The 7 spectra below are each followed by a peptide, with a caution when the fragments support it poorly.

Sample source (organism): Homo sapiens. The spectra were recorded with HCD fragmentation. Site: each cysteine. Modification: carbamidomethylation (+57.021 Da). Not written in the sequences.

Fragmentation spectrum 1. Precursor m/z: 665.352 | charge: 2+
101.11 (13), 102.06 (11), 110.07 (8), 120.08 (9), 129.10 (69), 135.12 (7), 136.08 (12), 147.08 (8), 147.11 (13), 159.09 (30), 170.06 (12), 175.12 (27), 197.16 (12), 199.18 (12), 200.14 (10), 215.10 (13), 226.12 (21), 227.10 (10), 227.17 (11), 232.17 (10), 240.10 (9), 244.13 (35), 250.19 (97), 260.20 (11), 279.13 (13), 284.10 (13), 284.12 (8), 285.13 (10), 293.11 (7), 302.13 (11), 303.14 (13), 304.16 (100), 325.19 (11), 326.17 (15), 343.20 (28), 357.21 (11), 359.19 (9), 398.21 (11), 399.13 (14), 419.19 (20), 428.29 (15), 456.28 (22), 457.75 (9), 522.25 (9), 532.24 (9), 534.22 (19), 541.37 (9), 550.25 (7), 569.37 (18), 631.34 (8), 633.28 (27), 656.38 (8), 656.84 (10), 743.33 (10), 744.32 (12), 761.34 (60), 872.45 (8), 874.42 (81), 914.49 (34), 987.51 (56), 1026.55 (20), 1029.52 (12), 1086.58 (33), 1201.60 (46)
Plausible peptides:
#1 KDVLLQVDDER (high)
Explained peaks:
101.11 13 a1
102.06 11 E immonium
110.07 8 ?
120.08 9 ?
129.10 69 ?
135.12 7 ?
136.08 12 ?
147.08 8 ?
147.11 13 ?
159.09 30 ?
170.06 12 ?
175.12 27 y1
197.16 12 ?
199.18 12 internal LL-CO
200.14 10 ?
215.10 13 internal DV
226.12 21 b2-H2O
227.10 10 b2-NH3
227.17 11 internal LL
232.17 10 ?
240.10 9 ?
244.13 35 b2
250.19 97 ?
260.20 11 ?
279.13 13 ?
284.10 13 ?
284.12 8 ?
285.13 10 ?
293.11 7 ?
302.13 11 ?
303.14 13 ?
304.16 100 y2
325.19 11 b3-H2O
326.17 15 b3-NH3
343.20 28 b3
357.21 11 ?
359.19 9 ?
398.21 11 ?
399.13 14 ?
419.19 20 y3
428.29 15 a4
456.28 22 b4
457.75 9 ?
522.25 9 ?
532.24 9 ?
534.22 19 y4
541.37 9 a5
550.25 7 ?
569.37 18 b5
631.34 8 ?
633.28 27 y5
656.38 8 ?
656.84 10 p-NH3(2+)
743.33 10 y6-H2O
744.32 12 y6-NH3
761.34 60 y6
872.45 8 ?
874.42 81 y7
914.49 34 ?
987.51 56 y8
1026.55 20 b9
1029.52 12 ?
1086.58 33 y9
1201.60 46 y10

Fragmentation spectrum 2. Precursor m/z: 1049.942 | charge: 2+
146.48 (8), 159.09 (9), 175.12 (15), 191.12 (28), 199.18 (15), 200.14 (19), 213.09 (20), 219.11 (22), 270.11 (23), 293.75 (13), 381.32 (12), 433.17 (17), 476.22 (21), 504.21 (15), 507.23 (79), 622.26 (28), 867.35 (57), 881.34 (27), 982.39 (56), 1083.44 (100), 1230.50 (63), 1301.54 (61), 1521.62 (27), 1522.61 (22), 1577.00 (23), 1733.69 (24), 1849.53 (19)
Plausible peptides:
#1 AFFPN[Deamidated]GYAFTTGSDDATCR (high)
Explained peaks:
146.48 8 ?
159.09 9 ?
175.12 15 y1
191.12 28 a2
199.18 15 ?
200.14 19 ?
213.09 20 internal PN[Deamidated]
219.11 22 b2
270.11 23 internal PN[Deamidated]G
293.75 13 ?
381.32 12 ?
433.17 17 internal PN[Deamidated]GY
476.22 21 ?
504.21 15 ?
507.23 79 y4
622.26 28 y5
867.35 57 y16(2+)
881.34 27 y8
982.39 56 y9
1083.44 100 y10
1230.50 63 y11
1301.54 61 y12
1521.62 27 y14
1522.61 22 ?
1577.00 23 ?
1733.69 24 ?
1849.53 19 ?

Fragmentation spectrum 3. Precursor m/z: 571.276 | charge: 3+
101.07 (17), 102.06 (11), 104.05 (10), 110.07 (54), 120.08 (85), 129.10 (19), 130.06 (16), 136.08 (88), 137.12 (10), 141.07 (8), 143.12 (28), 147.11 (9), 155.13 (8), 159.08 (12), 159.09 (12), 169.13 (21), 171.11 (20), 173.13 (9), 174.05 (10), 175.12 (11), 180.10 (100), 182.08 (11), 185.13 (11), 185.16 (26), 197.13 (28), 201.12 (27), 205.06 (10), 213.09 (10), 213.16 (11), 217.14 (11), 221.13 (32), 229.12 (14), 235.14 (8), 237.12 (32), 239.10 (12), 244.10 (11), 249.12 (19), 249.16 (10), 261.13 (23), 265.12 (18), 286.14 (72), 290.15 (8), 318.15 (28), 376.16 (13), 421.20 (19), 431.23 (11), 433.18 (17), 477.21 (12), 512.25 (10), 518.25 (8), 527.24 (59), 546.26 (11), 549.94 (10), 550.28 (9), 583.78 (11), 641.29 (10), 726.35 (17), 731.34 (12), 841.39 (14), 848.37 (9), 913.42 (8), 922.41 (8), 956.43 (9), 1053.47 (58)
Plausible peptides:
#1 IM[Oxidation]GLDLPDGGHLTHGY (high)
Explained peaks:
101.07 17 ?
102.06 11 ?
104.05 10 M immonium
110.07 54 H immonium
120.08 85 ?
129.10 19 ?
130.06 16 ?
136.08 88 Y immonium
137.12 10 ?
141.07 8 ?
143.12 28 ?
147.11 9 ?
155.13 8 ?
159.08 12 ?
159.09 12 ?
169.13 21 ?
171.11 20 ?
173.13 9 ?
174.05 10 ?
175.12 11 ?
180.10 100 ?
182.08 11 y1
185.13 11 ?
185.16 26 ?
197.13 28 b2-CH4SO
201.12 27 ?
205.06 10 ?
213.09 10 ?
213.16 11 ?
217.14 11 ?
221.13 32 ?
229.12 14 ?
235.14 8 ?
237.12 32 ?
239.10 12 y2
244.10 11 ?
249.12 19 ?
249.16 10 ?
261.13 23 b2
265.12 18 ?
286.14 72 internal GLD
290.15 8 ?
318.15 28 b3
376.16 13 y3
421.20 19 y8(2+)
431.23 11 b4
433.18 17 internal M[Oxidation]GLD
477.21 12 y4
512.25 10 ?
518.25 8 ?
527.24 59 y10(2+)
546.26 11 b5
549.94 10 ?
550.28 9 ?
583.78 11 y11(2+)
641.29 10 y12(2+)
726.35 17 y14(2+)
731.34 12 ?
841.39 14 y8
848.37 9 ?
913.42 8 ?
922.41 8 ?
956.43 9 y9
1053.47 58 y10

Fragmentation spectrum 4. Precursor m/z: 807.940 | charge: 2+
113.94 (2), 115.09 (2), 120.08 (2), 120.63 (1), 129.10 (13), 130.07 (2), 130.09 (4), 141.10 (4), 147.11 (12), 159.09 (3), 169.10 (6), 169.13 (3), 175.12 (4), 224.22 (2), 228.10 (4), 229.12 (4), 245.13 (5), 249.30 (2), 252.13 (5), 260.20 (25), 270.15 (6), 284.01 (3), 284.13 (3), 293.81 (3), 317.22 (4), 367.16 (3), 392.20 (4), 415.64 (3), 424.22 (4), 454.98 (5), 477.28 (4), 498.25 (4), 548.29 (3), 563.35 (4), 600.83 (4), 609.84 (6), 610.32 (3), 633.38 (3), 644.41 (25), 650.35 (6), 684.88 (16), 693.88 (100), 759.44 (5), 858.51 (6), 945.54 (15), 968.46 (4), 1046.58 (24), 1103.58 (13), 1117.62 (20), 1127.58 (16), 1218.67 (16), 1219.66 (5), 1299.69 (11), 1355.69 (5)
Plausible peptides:
#1 IDPATATSVDLRDIK (high)
Explained peaks:
113.94 2 ?
115.09 2 ?
120.08 2 ?
120.63 1 ?
129.10 13 y1-H2O
130.07 2 ?
130.09 4 y1-NH3
141.10 4 internal PA-CO
147.11 12 y1
159.09 3 ?
169.10 6 internal PA
169.13 3 ?
175.12 4 ?
224.22 2 ?
228.10 4 ?
229.12 4 b2
245.13 5 ?
249.30 2 ?
252.13 5 internal PAT-H2O
260.20 25 y2
270.15 6 internal PAT
284.01 3 ?
284.13 3 internal DPA
293.81 3 ?
317.22 4 ?
367.16 3 ?
392.20 4 ?
415.64 3 ?
424.22 4 ?
454.98 5 ?
477.28 4 ?
498.25 4 b5
548.29 3 ?
563.35 4 ?
600.83 4 y11-H2O(2+)
609.84 6 y11(2+)
610.32 3 ?
633.38 3 ?
644.41 25 y5
650.35 6 ?
684.88 16 y13-H2O(2+)
693.88 100 y13(2+)
759.44 5 y6
858.51 6 y7
945.54 15 y8
968.46 4 ?
1046.58 24 y9
1103.58 13 ?
1117.62 20 y10
1127.58 16 ?
1218.67 16 y11
1219.66 5 ?
1299.69 11 ?
1355.69 5 b13

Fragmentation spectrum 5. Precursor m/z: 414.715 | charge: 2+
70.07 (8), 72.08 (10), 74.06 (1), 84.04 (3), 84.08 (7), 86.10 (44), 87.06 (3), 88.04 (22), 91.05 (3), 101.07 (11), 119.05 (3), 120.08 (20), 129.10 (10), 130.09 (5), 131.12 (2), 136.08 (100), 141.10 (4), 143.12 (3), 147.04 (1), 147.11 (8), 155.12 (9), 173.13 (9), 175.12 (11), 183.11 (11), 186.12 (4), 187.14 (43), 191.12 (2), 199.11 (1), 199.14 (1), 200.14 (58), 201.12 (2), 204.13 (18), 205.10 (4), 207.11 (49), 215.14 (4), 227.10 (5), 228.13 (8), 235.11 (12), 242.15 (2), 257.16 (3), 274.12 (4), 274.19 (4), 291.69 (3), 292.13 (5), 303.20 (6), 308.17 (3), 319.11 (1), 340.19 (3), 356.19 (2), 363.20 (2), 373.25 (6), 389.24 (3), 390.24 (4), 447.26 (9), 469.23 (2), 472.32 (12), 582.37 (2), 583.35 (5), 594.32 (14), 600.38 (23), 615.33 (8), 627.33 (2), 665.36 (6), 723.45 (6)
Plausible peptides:
#1 YAFGSVGK (high)
Explained peaks:
70.07 8 ?
72.08 10 V immonium
74.06 1 ?
84.04 3 ?
84.08 7 K-NH3 immonium
86.10 44 ?
87.06 3 ?
88.04 22 ?
91.05 3 ?
101.07 11 ?
119.05 3 ?
120.08 20 F immonium
129.10 10 y1-H2O
130.09 5 y1-NH3
131.12 2 ?
136.08 100 Y immonium
141.10 4 ?
143.12 3 ?
147.04 1 ?
147.11 8 y1
155.12 9 ?
173.13 9 ?
175.12 11 ?
183.11 11 ?
186.12 4 y2-H2O
187.14 43 ?
191.12 2 ?
199.11 1 ?
199.14 1 ?
200.14 58 ?
201.12 2 ?
204.13 18 y2
205.10 4 ?
207.11 49 a2
215.14 4 ?
227.10 5 ?
228.13 8 ?
235.11 12 b2
242.15 2 ?
257.16 3 ?
274.12 4 internal FGS-H2O
274.19 4 ?
291.69 3 ?
292.13 5 internal FGS
303.20 6 y3
308.17 3 ?
319.11 1 ?
340.19 3 ?
356.19 2 ?
363.20 2 ?
373.25 6 ?
389.24 3 ?
390.24 4 y4
447.26 9 y5
469.23 2 ?
472.32 12 ?
582.37 2 ?
583.35 5 ?
594.32 14 y6
600.38 23 ?
615.33 8 ?
627.33 2 ?
665.36 6 y7
723.45 6 ?

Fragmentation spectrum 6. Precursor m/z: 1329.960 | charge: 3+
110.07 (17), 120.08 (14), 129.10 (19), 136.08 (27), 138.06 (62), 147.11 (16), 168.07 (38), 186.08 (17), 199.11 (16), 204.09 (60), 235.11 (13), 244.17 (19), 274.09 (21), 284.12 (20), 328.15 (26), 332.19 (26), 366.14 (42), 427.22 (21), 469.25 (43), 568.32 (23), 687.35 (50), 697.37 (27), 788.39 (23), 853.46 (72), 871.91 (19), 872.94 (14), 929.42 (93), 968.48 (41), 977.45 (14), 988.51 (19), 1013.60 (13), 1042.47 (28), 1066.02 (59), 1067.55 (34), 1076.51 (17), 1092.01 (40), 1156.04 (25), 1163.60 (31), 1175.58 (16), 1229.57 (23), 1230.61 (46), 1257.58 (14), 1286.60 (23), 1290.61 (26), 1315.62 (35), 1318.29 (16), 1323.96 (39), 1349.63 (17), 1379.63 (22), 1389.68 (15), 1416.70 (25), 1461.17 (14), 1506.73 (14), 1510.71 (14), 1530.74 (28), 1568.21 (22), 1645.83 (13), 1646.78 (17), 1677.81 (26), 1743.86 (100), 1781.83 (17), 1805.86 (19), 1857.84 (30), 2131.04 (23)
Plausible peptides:
#1 [Carbamyl]-RTPEVTCVVVDVSQEDPEVQFNWYVDGVEVHNAK (fairly high)
Explained peaks:
110.07 17 H immonium
120.08 14 F immonium
129.10 19 y1-H2O
136.08 27 Y immonium
138.06 62 ?
147.11 16 y1
168.07 38 ?
186.08 17 ?
199.11 16 internal TP
204.09 60 ?
235.11 13 ?
244.17 19 ?
274.09 21 ?
284.12 20 ?
328.15 26 internal TPE
332.19 26 y3
366.14 42 ?
427.22 21 internal TPEV
469.25 43 y4
568.32 23 y5
687.35 50 ?
697.37 27 y6
788.39 23 ?
853.46 72 y8
871.91 19 b15(2+)
872.94 14 ?
929.42 93 b16(2+)
968.48 41 y9
977.45 14 ?
988.51 19 ?
1013.60 13 ?
1042.47 28 b18(2+)
1066.02 59 y18(2+)
1067.55 34 y10
1076.51 17 ?
1092.01 40 b19(2+)
1156.04 25 b20(2+)
1163.60 31 ?
1175.58 16 ?
1229.57 23 b21(2+)
1230.61 46 y11
1257.58 14 ?
1286.60 23 b22(2+)
1290.61 26 ?
1315.62 35 ?
1318.29 16 ?
1323.96 39 p-H2O(3+)
1349.63 17 ?
1379.63 22 b23(2+)
1389.68 15 ?
1416.70 25 y12
1461.17 14 b24(2+)
1506.73 14 ?
1510.71 14 b25(2+)
1530.74 28 y13
1568.21 22 b26(2+)
1645.83 13 ?
1646.78 17 ?
1677.81 26 y14
1743.86 100 ?
1781.83 17 ?
1805.86 19 y15
1857.84 30 b16
2131.04 23 y18

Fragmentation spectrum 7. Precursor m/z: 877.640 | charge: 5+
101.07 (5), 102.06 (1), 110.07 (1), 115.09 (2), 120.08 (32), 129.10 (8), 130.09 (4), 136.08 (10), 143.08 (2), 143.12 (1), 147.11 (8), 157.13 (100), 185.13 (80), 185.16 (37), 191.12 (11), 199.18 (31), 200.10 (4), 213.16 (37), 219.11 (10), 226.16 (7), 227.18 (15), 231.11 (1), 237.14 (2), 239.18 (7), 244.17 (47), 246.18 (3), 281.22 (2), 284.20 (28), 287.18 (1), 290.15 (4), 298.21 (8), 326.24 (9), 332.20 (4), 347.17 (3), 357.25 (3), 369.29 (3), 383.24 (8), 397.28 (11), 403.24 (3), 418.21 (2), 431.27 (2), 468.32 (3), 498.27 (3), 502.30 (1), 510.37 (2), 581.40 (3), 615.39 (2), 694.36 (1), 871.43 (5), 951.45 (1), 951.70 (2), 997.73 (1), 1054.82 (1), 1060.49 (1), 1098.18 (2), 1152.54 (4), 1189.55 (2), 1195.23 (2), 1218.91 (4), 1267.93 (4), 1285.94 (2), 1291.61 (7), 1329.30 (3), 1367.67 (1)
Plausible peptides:
#1 ALVLIAFAQYLQQCPFEDHVKLVNEVTEFAKTCVADES picked at isotope +1 (very low)
#2 ALVLIAFAQYLQQCPFEDHVKLVN[Deamidated]EVTEFAKTCVADES (very low)
#3 ALVLIAFAQ[Deamidated]YLQQCPFEDHVKLVNEVTEFAKTCVADES (very low)
#4 ALVLIAFAQYLQ[Deamidated]QCPFEDHVKLVNEVTEFAKTCVADES (very low)
Explained peaks under the best match:
101.07 5 Q immonium
102.06 1 E immonium
110.07 1 H immonium
115.09 2 ?
120.08 32 F immonium
129.10 8 ?
130.09 4 ?
136.08 10 Y immonium
143.08 2 ?
143.12 1 ?
147.11 8 ?
157.13 100 a2
185.13 80 b2
185.16 37 internal LV-CO
191.12 11 internal AF-CO
199.18 31 internal LI-CO
200.10 4 internal AQ
213.16 37 internal LV
219.11 10 internal AF
226.16 7 ?
227.18 15 internal LI
231.11 1 ?
237.14 2 internal HV
239.18 7 ?
244.17 47 ?
246.18 3 ?
281.22 2 ?
284.20 28 b3
287.18 1 ?
290.15 4 internal AFA
298.21 8 internal LIA
326.24 9 internal LVL
332.20 4 internal IAF
347.17 3 internal FAQ
357.25 3 ?
369.29 3 a4
383.24 8 ?
397.28 11 b4
403.24 3 internal IAFA
418.21 2 internal AFAQ
431.27 2 ?
468.32 3 ?
498.27 3 ?
502.30 1 ?
510.37 2 b5
581.40 3 b6
615.39 2 ?
694.36 1 ?
871.43 5 ?
951.45 1 ?
951.70 2 ?
997.73 1 ?
1054.82 1 ?
1060.49 1 ?
1098.18 2 ?
1152.54 4 ?
1189.55 2 ?
1195.23 2 ?
1218.91 4 ?
1267.93 4 ?
1285.94 2 ?
1291.61 7 ?
1329.30 3 ?
1367.67 1 ?